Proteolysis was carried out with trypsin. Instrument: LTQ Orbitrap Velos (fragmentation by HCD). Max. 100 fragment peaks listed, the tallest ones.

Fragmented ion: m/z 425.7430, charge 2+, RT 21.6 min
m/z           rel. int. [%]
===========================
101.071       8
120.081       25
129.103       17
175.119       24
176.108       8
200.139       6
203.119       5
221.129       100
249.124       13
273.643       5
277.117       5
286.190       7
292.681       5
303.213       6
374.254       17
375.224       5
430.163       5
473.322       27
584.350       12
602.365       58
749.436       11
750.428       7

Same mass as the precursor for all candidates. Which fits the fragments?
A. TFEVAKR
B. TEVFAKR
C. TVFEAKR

Answer A: TFEVAKR. The number of matched b and y ions is 8 for A, 5 for B and 5 for C.

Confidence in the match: 0.99
Matched peaks: 120.081 immonium F; 175.119 y1; 200.139 AK internal; 221.129 a2; 249.124 b2; 286.190 y2-NH3; 292.681 y5-H2O 2+; 303.213 y2; 374.254 y3; 375.224 y6 2+; 473.322 y4; 584.350 y5-H2O; 602.365 y5; 749.436 y6